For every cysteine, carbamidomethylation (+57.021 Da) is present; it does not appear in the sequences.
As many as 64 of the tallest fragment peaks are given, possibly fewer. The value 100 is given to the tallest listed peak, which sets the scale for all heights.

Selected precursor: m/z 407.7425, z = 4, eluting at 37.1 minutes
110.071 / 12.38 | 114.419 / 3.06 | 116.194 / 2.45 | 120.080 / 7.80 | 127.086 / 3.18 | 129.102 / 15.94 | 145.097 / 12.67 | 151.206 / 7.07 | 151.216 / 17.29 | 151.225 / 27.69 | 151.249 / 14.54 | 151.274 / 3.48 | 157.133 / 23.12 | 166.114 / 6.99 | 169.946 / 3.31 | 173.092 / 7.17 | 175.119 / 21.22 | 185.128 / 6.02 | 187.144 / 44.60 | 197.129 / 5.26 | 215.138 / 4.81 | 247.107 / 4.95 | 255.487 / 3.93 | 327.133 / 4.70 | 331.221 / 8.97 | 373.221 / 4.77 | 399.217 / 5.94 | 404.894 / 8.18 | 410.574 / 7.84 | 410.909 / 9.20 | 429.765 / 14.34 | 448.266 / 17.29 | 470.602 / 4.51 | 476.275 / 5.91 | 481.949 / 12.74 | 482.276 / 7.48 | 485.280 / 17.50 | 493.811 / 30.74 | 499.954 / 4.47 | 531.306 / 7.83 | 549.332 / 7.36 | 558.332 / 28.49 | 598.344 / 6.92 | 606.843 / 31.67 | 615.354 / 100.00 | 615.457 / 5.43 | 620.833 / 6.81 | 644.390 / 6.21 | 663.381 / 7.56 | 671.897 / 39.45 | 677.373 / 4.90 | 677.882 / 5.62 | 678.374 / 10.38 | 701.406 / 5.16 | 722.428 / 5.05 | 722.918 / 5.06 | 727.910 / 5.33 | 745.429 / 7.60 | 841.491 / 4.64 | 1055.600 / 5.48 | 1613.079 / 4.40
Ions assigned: y1+ +R 175.119 | y2+ +R 331.221 | y2++ 166.114 | y5+ +ALE 644.390 | y6+ +T 745.429 | y6++ 373.221 | y7++ +L 429.765 | y8++ +K 493.811 | y9++ +E 558.332 | y10++ +N 615.354 | y10+++ 410.574 | y11++ +L 671.897 | y11+++ 448.266 | y12++ +T 722.428 | y12+++ 481.949 | b2+ +LA 185.128 | b10+ 1055.600 | b13+++ +LER 485.280 | y7-NH3+ 841.491 | y9-H2O++ 549.332 | y10-NH3++ 606.843 | y11-NH3++ 663.381 | a2+ 157.133 | int. AT-CO 145.097 | int. AT 173.092 | int. TL-CO 187.144 | int. TL-H2O 197.129 | int. TL 215.138 | y10+++ M+1 410.909
Best match: LATLNEKLTALERR 99%
Calculated mass: 1626.9417 Da; Error: -0.5 ppm; Share of listed intensity explained: 68%; Bonds covered: 11 of 13; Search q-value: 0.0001; Protein: Protein BRICK1 (BRK1, Q8WUW1); Observed mass: 1626.941 Da

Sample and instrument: Taxonomy: Homo sapiens. Experimental condition: strain: HAP1; material: cells; genotype: ADO knockout, transfected with JUNB-FLAG plasmid; health: chronic myelogenous leukemia derived cell line; treatment: non-targeting control siRNA; dose: 25 nM siRNA; medium: IMDM; extract: JUNB-FLAG immunoprecipitation (Flag-Trap), Arg-C digest. Which instrument and fragmentation? Orbitrap Eclipse and HCD.